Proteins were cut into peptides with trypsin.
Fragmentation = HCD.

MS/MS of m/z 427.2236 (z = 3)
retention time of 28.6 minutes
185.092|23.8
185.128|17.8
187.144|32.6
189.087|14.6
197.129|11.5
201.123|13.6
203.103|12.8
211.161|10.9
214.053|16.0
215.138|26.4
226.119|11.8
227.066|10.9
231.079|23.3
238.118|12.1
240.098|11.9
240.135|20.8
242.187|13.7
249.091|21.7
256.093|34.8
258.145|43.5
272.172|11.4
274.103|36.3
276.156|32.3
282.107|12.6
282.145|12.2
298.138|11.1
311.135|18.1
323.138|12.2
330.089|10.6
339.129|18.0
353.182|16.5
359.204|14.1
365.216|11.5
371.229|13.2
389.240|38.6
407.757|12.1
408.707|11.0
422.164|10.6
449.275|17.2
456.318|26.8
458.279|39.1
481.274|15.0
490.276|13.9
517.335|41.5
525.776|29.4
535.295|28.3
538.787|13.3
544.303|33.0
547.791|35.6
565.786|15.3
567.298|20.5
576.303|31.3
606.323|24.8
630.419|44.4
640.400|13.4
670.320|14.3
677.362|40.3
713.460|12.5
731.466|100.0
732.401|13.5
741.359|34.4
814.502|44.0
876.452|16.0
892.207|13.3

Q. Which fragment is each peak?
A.
GDT-H2O internal: 256.093
y2-H2O: 258.145
GDT internal: 274.103
y2: 276.156
y3-H2O: 371.229
y3: 389.240
TLKL internal: 456.318
y8-CH4SO^2: 458.279
y8-H2O^2: 481.274
y8^2: 490.276
y4: 517.335
y9-H2O^2: 538.787
y10-CH4SO^2: 544.303
y9^2: 547.791
y10-H2O^2: 567.298
y10^2: 576.303
y5: 630.419
y6-H2O: 713.460
y6: 731.466
y7-CH4SO: 814.502

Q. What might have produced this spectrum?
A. GAGDTM[+15.9949]TLKLEK
Confidence: 0.99